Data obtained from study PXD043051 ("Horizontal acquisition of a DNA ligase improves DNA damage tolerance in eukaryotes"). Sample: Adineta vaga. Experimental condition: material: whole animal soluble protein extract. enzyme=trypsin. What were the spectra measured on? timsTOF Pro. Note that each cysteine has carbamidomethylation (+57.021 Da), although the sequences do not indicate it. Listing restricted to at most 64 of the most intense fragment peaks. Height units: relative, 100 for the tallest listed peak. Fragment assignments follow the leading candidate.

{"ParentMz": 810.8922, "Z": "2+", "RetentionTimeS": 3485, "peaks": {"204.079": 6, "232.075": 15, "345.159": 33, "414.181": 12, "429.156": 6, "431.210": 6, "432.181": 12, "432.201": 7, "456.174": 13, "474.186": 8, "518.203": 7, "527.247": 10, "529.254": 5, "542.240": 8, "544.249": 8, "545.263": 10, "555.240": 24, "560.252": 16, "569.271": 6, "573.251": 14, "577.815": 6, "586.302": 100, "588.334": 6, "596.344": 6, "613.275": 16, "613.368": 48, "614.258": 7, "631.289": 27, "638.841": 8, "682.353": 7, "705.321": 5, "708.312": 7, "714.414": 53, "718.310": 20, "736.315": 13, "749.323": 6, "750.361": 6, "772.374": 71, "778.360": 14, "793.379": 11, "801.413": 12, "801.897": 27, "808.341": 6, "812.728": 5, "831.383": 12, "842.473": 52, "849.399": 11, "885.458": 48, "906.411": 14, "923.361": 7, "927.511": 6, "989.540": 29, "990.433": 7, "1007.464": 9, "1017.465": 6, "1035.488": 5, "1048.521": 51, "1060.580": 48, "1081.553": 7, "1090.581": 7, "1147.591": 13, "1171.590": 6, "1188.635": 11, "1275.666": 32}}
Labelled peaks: 456.174 = b5-H2O+, 474.186 = b5+, 555.240 = b6-H2O+, 569.271 = y5-NH3+, 573.251 = b6+, 718.310 = b7-H2O+, 736.315 = b7+, 772.374 = y6+, 831.383 = b8-H2O+, 849.399 = b8+, 885.458 = y7+, 1017.465 = b9-H2O+, 1035.488 = b9+, 1048.521 = y8+, 1147.591 = y9+
Rank 1: ADEGTVYLWPNEAR
Conf.: probable
PTMs: none | Calculated monoisotopic mass: 1619.7580 Da | Mass error: +7.3 ppm | Intensity explained: 29% | Backbone bonds with an ion: 5 of 13 | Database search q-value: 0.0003 | Order taken from the database: A1-T5, P10-R14
Further peaks fit a co-eluting peptide: CAISQAFQTPEVIR, charge 2, m/z 810.42; its peaks: 232.075 = b2+, 345.159 = b3+, 560.252 = b5+, 613.368 = y5+, 631.289 = b6+, 714.414 = y6+, 778.360 = b7+, 842.473 = y7+, 906.411 = b8+, 989.540 = y8+, 1007.464 = b9+, 1060.580 = y9+, 1188.635 = y10+, 1275.666 = y11+